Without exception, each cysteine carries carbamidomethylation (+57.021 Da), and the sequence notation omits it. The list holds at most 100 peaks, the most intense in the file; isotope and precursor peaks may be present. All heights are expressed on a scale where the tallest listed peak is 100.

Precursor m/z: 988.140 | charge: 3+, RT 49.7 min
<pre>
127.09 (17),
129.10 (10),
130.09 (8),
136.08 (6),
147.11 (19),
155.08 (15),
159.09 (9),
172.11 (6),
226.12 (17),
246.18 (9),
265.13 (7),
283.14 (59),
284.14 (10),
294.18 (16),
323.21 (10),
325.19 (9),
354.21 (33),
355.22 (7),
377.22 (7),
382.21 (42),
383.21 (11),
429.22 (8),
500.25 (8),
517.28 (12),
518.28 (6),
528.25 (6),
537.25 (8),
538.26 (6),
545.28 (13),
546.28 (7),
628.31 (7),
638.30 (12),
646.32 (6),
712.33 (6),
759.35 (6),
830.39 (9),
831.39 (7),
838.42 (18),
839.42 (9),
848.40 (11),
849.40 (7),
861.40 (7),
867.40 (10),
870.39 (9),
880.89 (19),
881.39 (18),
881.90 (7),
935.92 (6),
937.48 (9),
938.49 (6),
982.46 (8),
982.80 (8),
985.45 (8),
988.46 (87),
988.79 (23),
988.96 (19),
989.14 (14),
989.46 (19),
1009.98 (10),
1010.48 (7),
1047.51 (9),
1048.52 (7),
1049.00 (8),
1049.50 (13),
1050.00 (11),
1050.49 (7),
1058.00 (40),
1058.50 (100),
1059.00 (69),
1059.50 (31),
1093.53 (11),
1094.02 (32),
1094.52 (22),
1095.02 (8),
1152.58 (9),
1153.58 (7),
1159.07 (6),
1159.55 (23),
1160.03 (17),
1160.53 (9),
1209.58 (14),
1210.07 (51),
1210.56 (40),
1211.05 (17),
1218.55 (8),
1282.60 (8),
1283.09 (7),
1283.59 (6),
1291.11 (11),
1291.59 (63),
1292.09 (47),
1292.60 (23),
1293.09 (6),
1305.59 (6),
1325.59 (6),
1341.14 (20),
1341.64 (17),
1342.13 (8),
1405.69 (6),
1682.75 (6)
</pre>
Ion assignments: 127.09 (a2), 129.10 (y1-H2O), 130.09 (y1-NH3), 136.08 (imm. Y), 147.11 (y1), 155.08 (b2), 226.12 (int PQ), 246.18 (y2), 265.13 (b3-H2O), 283.14 (b3), 284.14 (b3 isotope), 323.21 (int PPK), 325.19 (int PQV), 354.21 (a4), 355.22 (a4 isotope), 377.22 (y3), 382.21 (b4), 383.21 (b4 isotope), 517.28 (a5), 518.28 (a5 isotope), 528.25 (b5-NH3), 537.25 (y4), 545.28 (b5), 546.28 (b5 isotope), 628.31 (b6-H2O), 638.30 (y5), 646.32 (b6), 759.35 (b7-H2O), 830.39 (b8-H2O), 838.42 (y7), 839.42 (y7 isotope), 848.40 (b8), 849.40 (b8 isotope), 937.48 (y8), 982.46 (prec-NH3^3), 982.80 (prec-NH3^3 isotope), 1049.00 (y18-H2O^2), 1049.50 (y18-H2O^2 isotope), 1050.00 (y18-H2O^2 2nd isotope), 1050.49 (y18-H2O^2 3rd isotope), 1058.00 (y18^2), 1058.50 (y18^2 isotope), 1059.00 (y18^2 2nd isotope), 1059.50 (y18^2 3rd isotope), 1093.53 (y19^2), 1152.58 (y10), 1153.58 (y10 isotope), 1291.11 (y22^2), 1682.75 (b15)
Hits:
1) GPQVYTMAPPKEEMTQSQVSITCMVK + a sodium ion in place of a proton (+21.982 Da) (site open), probability 0.90
Observed mass: 2961.398 Da

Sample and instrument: Source organism: Homo sapiens. The enzyme used for digestion was trypsin. Acquisition: HCD on Q Exactive.